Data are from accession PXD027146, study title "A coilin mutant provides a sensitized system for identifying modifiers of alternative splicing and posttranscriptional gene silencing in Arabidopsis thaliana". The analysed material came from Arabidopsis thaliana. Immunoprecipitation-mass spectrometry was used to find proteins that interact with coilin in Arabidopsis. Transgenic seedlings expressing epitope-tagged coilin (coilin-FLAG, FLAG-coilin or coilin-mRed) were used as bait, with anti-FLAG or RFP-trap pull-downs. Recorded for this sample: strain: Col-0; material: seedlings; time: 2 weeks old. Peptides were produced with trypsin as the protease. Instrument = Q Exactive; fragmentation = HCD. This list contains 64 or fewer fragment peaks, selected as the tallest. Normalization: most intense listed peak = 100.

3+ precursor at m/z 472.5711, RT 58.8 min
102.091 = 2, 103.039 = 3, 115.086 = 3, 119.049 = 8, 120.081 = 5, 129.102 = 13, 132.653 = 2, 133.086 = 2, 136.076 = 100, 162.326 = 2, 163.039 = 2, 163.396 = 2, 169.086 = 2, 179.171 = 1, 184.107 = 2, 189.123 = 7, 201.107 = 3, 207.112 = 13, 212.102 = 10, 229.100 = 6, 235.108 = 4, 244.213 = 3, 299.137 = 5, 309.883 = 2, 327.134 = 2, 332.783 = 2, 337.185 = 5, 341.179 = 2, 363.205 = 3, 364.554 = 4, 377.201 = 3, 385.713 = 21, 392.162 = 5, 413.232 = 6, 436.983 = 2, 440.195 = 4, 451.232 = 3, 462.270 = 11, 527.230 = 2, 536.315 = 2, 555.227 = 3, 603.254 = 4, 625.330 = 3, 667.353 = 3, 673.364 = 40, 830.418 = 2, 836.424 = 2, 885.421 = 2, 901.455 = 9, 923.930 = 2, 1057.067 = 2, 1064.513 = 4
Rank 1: SFKVPNPMYYVA
ID confidence: very high, 99%
Runners-up: -
Modifications: none
Molecular formula: C68H98N14O17S
Monoisotopic mass: 1414.6955 Da
Error: -2.8 ppm
Backbone bonds with an ion: 8 of 11
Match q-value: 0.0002
Precursor neutral mass: 1414.691 Da
Residues the ladder does not order: S1-F2, P5-N6, V11-A12
Peak identities:
189.123,y2
235.108,b2
363.205,b3
462.270,b4
673.364,b6
337.185,b6^2
385.713,b7^2
901.455,b8
451.232,b8^2
1064.513,b9
377.201,b7-NH3^2
207.112,a2
184.107,internal PN-CO
212.102,internal PN
229.100,internal PM
299.137,internal YY-CO
327.134,internal YY
392.162,internal PMY
440.195,internal PNPM
555.227,internal PMYY
603.254,internal PNPMY
120.081,immonium F
136.076,immonium Y